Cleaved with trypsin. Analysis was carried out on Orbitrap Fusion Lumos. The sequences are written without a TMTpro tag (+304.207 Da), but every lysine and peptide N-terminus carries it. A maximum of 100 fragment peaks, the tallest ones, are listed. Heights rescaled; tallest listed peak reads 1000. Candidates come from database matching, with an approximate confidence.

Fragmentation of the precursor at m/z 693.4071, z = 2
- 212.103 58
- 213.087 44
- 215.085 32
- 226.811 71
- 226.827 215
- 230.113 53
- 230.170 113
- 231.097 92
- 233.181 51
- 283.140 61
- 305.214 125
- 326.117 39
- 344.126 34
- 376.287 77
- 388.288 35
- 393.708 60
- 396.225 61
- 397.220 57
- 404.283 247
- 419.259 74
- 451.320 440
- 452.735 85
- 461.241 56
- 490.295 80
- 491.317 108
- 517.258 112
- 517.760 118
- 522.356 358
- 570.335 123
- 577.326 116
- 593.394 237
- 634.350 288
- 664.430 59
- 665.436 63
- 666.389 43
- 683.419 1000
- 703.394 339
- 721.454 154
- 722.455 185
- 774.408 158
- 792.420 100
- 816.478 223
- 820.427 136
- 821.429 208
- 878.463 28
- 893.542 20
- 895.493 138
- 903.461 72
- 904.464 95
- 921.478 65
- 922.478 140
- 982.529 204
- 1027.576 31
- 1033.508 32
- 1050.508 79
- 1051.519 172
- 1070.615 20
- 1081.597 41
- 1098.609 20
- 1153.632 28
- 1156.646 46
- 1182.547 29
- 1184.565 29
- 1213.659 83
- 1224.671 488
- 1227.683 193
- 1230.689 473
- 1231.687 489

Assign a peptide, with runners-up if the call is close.
VSPDLPNALR
Assignment confidence: near certain, 99%

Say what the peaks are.
570.34 = y5; 683.42 = y6; 895.49 = y8; 982.53 = y9; 404.28 = b1; 491.32 = b2; 703.39 = b4; 816.48 = b5; 1027.58 = b7; 1098.61 = b8; 666.39 = y6-NH3; 376.29 = a1; 1070.62 = a8; 283.14 = int(PNA); 396.23 = int(LPNA); 305.21 = tag ion
Probable co-eluting peptide: NASGWTEMTAGAAAK (3+), giving 451.32 = y1; 490.30 = b2; 522.36 = y2; 577.33 = b3; 593.39 = y3; 634.35 = b4; 664.43 = y4; 721.45 = y5; 820.43 = b5; 893.54 = y7; 921.48 = b6